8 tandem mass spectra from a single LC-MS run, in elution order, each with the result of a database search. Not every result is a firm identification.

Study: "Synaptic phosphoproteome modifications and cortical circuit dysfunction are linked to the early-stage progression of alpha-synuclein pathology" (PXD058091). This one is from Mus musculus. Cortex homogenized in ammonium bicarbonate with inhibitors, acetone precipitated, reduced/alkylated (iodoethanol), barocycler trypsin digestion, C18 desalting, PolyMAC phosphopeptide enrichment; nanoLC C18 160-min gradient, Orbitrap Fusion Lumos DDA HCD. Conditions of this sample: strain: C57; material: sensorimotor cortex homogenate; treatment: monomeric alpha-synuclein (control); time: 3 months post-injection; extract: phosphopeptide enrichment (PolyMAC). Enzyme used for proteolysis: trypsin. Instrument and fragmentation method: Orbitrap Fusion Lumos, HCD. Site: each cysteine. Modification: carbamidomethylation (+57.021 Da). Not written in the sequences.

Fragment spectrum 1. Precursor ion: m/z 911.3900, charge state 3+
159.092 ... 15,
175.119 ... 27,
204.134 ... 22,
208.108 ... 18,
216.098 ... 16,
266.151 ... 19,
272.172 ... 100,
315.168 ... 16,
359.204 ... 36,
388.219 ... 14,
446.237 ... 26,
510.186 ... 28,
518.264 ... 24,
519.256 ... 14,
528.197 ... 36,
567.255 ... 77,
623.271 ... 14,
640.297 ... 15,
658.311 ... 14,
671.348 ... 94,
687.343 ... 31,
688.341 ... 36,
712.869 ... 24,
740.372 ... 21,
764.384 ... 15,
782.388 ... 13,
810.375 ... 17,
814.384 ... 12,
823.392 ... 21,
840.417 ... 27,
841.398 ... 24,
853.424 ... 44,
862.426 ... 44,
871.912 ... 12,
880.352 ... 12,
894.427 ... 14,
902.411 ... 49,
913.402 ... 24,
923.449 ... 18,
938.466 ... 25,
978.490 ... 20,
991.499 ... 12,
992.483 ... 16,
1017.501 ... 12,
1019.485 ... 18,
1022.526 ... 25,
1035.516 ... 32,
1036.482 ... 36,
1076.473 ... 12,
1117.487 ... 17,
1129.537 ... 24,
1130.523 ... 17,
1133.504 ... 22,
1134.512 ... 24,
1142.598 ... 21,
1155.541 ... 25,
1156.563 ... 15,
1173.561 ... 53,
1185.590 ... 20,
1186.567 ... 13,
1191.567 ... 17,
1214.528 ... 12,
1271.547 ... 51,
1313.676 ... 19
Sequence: QAEDTISNASSQLSS(ph)PPTS(ph)PQSSPR [tentative, 50%]; else QAEDTISNASSQLS(ph)SPPTS(ph)PQSSPR [doubtful, 25%]; else QAEDTISNAS(ph)SQLSSPPTS(ph)PQSSPR [doubtful, 5%]
Same sequence; the site is what is uncertain.
Explained peaks (best match): 175.119 = y1+ | 272.172 = y2+ | 315.168 = int. ISN | 359.204 = y3+ | 446.237 = y4+ | 518.264 = y10-H3PO4++ | 528.197 = b5-NH3+ | 567.255 = y10++ | 640.297 = b6-H2O+ | 658.311 = b6+ | 671.348 = y6+ | 740.372 = y7-H3PO4+ | 938.466 = y9-H3PO4+ | 1035.516 = y10-H3PO4+ | 1133.504 = y10+ | 1134.512 = y10+ iso1 | 1214.528 = b12-H2O+

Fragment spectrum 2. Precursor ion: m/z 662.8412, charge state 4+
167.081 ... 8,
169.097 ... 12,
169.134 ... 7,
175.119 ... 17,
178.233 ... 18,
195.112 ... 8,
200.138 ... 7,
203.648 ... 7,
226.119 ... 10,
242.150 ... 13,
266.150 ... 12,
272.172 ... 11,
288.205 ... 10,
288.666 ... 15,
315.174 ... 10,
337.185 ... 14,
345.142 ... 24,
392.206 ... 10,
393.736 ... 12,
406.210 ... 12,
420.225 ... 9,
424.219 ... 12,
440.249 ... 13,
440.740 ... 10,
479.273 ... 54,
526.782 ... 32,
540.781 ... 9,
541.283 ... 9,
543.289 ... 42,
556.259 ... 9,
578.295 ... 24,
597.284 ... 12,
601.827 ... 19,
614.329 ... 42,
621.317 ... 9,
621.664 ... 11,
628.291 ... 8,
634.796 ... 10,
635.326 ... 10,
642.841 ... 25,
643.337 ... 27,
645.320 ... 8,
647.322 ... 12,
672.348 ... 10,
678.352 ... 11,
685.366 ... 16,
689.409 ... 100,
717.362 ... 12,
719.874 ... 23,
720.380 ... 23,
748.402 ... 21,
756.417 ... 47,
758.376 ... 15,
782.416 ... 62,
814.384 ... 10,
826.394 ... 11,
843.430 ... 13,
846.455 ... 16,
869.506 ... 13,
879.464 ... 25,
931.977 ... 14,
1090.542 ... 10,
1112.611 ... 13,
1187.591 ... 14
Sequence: RAPPGPLPPAASPGPPAAS(ph)PPAAPSSPR [fairly confident, 85%]; else RAPPGPLPPAAS(ph)PGPPAASPPAAPSSPR [doubtful, 5%]
Same sequence; the site is what is uncertain.
Modifications: phosphorylation on S19
Theoretical neutral mass: 2647.3272 Da
Error: +3.2 ppm
Explained peaks (best match): 169.097 = int. AP | 175.119 = y1+ | 195.112 = int. PP | 266.150 = int. APP | 272.172 = y2+ | 288.666 = b6++ | 337.185 = int. PPAA | 393.736 = b8++ | 420.225 = int. PGPPA | 424.219 = int. PPAAS | 479.273 = b5+ | 543.289 = y5+ | 614.329 = y6+ | 642.841 = y14-H3PO4++ | 643.337 = y14-H3PO4++ iso1 | 685.366 = y7+ | 689.409 = b7+ | 719.874 = y16-H3PO4++ | 720.380 = y16-H3PO4++ iso1 | 782.416 = y8+ | 879.464 = y9+

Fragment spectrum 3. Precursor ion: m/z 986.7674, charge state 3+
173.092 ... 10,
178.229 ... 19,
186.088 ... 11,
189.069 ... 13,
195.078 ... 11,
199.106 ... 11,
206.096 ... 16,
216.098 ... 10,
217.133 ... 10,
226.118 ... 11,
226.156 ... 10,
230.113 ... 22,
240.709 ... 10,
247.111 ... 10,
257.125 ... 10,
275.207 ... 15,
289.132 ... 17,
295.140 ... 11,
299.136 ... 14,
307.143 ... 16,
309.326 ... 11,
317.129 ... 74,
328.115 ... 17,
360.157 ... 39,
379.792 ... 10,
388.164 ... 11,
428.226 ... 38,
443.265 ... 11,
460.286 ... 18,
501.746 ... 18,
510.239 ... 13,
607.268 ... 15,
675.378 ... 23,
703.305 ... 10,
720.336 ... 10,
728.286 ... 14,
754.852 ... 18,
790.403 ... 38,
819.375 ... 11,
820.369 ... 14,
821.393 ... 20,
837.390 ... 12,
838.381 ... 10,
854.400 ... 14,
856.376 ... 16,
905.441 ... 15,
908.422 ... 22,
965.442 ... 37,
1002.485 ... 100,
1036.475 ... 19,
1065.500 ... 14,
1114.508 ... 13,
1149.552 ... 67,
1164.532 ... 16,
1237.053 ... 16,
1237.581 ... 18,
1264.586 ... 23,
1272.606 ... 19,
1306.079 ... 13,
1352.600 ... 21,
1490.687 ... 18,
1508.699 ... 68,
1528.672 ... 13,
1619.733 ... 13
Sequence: MGQAGSTIS(ph)NSHAQPFDFPDDSQNAKK [tentative, 40%]; else MGQAGSTISNS(ph)HAQPFDFPDDSQNAKK [doubtful, 30%]; else MGQAGS(ph)TISNSHAQPFDFPDDSQNAKK [doubtful, 15%]; else MGQAGST(ph)ISNSHAQPFDFPDDSQNAKK [doubtful, 10%]
Same sequence; the site is what is uncertain.
Explained peaks (best match): 186.088 = int. GQ | 189.069 = b2+ | 216.098 = int. SQ | 226.118 = int. QP | 257.125 = int. GQA | 275.207 = y2+ | 289.132 = a3+ | 317.129 = b3+ | 328.115 = int. PDD | 360.157 = int. PFD | 388.164 = b4+ | 443.265 = y4-NH3+ | 460.286 = y4+ | 501.746 = y9++ | 675.378 = y6+ | 754.852 = y13++ | 790.403 = y7+ | 854.400 = y15++ | 856.376 = b17-H3PO4++ | 1002.485 = y9+ | 1149.552 = y10+ | 1264.586 = y11+ | 1352.600 = b14-H3PO4+ | 1490.687 = y13-H2O+ | 1508.699 = y13+ | 1619.733 = y14-NH3+

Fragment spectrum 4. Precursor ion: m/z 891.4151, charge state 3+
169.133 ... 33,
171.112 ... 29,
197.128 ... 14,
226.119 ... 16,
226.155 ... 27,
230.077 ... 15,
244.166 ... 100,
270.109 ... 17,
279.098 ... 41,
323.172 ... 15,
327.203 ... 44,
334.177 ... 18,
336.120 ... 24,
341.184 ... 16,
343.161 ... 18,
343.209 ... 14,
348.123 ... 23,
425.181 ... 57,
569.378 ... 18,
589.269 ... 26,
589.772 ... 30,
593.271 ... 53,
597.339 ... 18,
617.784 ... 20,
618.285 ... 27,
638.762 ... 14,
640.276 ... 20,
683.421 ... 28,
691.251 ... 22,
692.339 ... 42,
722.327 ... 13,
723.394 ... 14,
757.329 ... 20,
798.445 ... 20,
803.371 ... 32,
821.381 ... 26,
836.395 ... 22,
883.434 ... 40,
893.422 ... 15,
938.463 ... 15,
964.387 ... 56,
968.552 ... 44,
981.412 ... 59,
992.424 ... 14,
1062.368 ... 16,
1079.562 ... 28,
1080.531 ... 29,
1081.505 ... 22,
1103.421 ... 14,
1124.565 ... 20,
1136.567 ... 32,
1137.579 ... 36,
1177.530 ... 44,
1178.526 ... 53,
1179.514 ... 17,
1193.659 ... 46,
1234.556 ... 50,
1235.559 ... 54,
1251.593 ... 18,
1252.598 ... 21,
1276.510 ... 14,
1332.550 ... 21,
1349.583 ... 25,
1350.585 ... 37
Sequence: T(ph)QAQHSSPGEMASSPQGLDNPALLR [leaning, 70%]; else TQAQHSS(ph)PGEMASSPQGLDNPALLR [doubtful, 15%]; else TQAQHS(ph)SPGEMASSPQGLDNPALLR [doubtful, 5%]
Same sequence; the site is what is uncertain.
Explained peaks (best match): 569.378 = y5+ | 597.339 = y11++ | 683.421 = y6+ | 722.327 = b7-H3PO4+ | 798.445 = y7+ | 968.552 = y9+ | 1103.421 = b10+ | 1193.659 = y11+

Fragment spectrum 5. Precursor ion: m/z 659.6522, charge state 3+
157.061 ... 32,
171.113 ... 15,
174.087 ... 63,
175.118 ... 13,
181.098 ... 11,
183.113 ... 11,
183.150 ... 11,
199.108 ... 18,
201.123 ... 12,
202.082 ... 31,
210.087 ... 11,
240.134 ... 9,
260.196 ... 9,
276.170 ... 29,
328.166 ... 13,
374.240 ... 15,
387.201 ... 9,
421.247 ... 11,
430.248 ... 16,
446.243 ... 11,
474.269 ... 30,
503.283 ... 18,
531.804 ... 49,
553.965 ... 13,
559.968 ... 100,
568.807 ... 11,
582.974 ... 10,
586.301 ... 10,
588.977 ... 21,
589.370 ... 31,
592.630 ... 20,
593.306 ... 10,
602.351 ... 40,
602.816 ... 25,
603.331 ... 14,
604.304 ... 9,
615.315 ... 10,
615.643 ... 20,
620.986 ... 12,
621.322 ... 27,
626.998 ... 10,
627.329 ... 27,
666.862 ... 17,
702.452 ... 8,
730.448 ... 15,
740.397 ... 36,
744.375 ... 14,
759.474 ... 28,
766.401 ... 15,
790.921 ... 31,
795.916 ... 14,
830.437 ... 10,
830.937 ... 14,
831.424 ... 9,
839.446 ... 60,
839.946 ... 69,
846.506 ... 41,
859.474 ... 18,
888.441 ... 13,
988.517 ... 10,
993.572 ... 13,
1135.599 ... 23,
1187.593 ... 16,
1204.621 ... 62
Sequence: NSPTFKS(ph)FEEKVENLK [confident, 99%]
Modifications: phosphorylation on S7
Theoretical neutral mass: 1975.9292 Da
Error: +2.8 ppm
Explained peaks: 174.087 = a2+ | 202.082 = b2+ | 260.196 = y2+ | 374.240 = y3+ | 421.247 = y7-H2O++ | 430.248 = y7++ | 474.269 = int. PTFK | 503.283 = y4+ | 592.630 = y14+++ | 602.351 = y5+ | 602.816 = y10-H3PO4++ | 626.998 = p-H3PO4+++ | 666.862 = y11-H3PO4++ | 730.448 = y6+ | 740.397 = y12-H3PO4++ | 744.375 = b7-H3PO4+ | 790.921 = y13-H3PO4++ | 839.446 = y14-H3PO4++ | 839.946 = y14-H3PO4++ iso1 | 888.441 = y14++ | 1135.599 = y9+ | 1204.621 = y10-H3PO4+

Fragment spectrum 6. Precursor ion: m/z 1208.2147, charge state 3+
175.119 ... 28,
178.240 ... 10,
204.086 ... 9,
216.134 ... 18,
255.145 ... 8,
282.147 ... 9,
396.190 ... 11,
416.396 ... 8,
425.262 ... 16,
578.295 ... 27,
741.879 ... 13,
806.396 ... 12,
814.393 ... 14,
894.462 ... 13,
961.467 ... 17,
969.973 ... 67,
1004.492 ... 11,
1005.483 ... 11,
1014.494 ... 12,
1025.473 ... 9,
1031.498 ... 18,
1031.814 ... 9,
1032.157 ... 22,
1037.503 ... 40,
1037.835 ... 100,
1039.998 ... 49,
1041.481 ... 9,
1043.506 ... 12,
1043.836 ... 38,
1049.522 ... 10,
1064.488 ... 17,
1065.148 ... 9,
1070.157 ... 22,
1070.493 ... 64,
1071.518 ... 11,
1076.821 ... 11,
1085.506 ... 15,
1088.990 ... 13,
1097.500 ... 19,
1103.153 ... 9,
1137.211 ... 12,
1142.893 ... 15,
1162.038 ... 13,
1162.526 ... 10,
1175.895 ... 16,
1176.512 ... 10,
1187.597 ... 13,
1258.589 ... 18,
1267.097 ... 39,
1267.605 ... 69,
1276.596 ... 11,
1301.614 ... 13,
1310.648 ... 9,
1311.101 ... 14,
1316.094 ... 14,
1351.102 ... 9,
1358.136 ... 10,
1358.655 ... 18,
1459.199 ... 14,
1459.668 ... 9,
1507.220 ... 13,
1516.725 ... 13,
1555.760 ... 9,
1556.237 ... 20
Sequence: SKT(ph)PPSNLSPIEDAS(ph)PTEELRQAAEMEELHR [tentative, 45%]; else SKTPPSNLS(ph)PIEDAS(ph)PTEELRQAAEMEELHR [doubtful, 30%]; else SKTPPS(ph)NLSPIEDAS(ph)PTEELRQAAEMEELHR [doubtful, 10%]
Same sequence; the site is what is uncertain.
Explained peaks (best match): 175.119 = y1+ | 216.134 = b2+ | 282.147 = int. PPS | 396.190 = int. PPSN | 425.262 = y3+ | 741.879 = y12++ | 806.396 = y13++ | 814.393 = y6+ | 894.462 = b9-H3PO4+ | 961.467 = y16-NH3++ | 969.973 = y16++ | 1039.998 = y18-H3PO4++ | 1085.506 = y9+ | 1088.990 = y18++ | 1162.038 = y20-H3PO4++ | 1267.097 = y22-H3PO4++ | 1267.605 = y22-H3PO4++ iso1 | 1316.094 = y22++ | 1351.102 = y23-NH3++

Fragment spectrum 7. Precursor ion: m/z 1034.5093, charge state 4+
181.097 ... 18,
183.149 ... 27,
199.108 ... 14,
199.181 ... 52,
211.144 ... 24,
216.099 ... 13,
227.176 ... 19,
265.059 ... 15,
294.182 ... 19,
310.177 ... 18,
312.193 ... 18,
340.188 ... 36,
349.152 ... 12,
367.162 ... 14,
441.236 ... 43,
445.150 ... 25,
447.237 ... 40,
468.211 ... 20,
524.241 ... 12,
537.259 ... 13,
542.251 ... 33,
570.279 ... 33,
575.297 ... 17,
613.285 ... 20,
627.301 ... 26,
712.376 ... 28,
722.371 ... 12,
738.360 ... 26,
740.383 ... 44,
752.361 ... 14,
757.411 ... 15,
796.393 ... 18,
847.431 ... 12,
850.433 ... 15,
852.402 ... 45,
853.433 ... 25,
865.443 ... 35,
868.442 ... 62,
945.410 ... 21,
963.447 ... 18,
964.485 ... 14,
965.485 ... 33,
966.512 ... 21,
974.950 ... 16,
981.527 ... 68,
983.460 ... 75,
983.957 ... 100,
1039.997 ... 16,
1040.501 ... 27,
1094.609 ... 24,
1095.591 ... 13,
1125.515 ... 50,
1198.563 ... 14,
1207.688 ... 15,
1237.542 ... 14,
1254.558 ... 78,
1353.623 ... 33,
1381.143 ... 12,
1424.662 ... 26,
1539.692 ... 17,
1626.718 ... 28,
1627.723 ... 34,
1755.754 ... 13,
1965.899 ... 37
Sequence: IIPTLEEGLQLPS(ph)PTATSQLPLESDAVECLNYQHYK [leaning, 70%]; else IIPTLEEGLQLPSPT(ph)ATSQLPLESDAVECLNYQHYK [doubtful, 10%]; else IIPTLEEGLQLPSPTATS(ph)QLPLESDAVECLNYQHYK [doubtful, 10%]; else IIPTLEEGLQLPSPTAT(ph)SQLPLESDAVECLNYQHYK [doubtful, 5%]
Same sequence; the site is what is uncertain.
Explained peaks (best match): 199.181 = a2+ | 227.176 = b2+ | 294.182 = int. IPT-H2O | 310.177 = y2+ | 312.193 = int. IPT | 340.188 = int. PLE | 441.236 = int. PTLE | 447.237 = y3+ | 570.279 = int. PTLEE | 575.297 = y4+ | 613.285 = int. PLESDA | 627.301 = int. PTLEEG | 738.360 = y5+ | 852.402 = y6+ | 965.485 = y7+ | 974.950 = y16-NH3++ | 983.460 = y16++ | 983.957 = y16++ iso1 | 1039.997 = y17++ | 1040.501 = y17++ iso1 | 1094.609 = b10+ | 1125.515 = y8+ | 1207.688 = b11+ | 1237.542 = y9-NH3+ | 1254.558 = y9+ | 1353.623 = y10+ | 1424.662 = y11+ | 1539.692 = y12+ | 1626.718 = y13+ | 1627.723 = y13+ iso1 | 1755.754 = y14+ | 1965.899 = y16+

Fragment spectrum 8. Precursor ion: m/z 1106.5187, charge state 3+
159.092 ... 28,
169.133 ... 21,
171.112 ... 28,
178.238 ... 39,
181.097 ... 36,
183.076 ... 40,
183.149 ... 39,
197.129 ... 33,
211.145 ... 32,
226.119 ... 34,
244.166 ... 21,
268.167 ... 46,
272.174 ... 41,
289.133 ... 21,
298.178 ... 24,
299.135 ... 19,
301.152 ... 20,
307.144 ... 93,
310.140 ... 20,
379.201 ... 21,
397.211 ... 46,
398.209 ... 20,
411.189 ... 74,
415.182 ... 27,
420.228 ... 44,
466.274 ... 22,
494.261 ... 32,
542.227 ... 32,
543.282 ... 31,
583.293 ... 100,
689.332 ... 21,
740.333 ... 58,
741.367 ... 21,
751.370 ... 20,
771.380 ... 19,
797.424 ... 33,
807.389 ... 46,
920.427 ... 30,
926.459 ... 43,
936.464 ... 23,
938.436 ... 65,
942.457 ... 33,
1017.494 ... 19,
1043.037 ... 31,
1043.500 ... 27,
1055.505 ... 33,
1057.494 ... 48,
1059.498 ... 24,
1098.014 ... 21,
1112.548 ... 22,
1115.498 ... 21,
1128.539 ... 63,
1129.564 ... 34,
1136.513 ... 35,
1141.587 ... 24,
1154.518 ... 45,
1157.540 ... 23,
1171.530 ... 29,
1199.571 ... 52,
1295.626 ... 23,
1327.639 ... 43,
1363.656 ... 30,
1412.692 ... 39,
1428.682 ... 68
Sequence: (ac)-SALT(ph)PPTDMPTPTTDKITQAAMETIYLCK [fairly confident, 90%]; else (ac)-S(ph)ALTPPTDMPTPTTDKITQAAMETIYLCK [doubtful, 10%]
Same sequence; the site is what is uncertain.
Modifications: acetylation on the N-terminus and phosphorylation on T4
Theoretical neutral mass: 3316.5318 Da
Error: +0.7 ppm
Explained peaks (best match): 183.076 = b2-H2O+ | 289.133 = y2-H2O+ | 301.152 = int. TQA | 307.144 = y2+ | 397.211 = b4-H3PO4+ | 411.189 = int. PPTD | 415.182 = int. PTTD | 420.228 = y3+ | 494.261 = b5-H3PO4+ | 542.227 = int. PPTDM | 583.293 = y4+ | 771.380 = y13++ | 797.424 = y6+ | 807.389 = b8-H3PO4+ | 926.459 = y7+ | 938.436 = b9-H3PO4+ | 1057.494 = y8+ | 1128.539 = y9+ | 1136.513 = b11-H3PO4+ | 1141.587 = y20++ | 1199.571 = y10+ | 1327.639 = y11+ | 1363.656 = y24++ | 1428.682 = y12+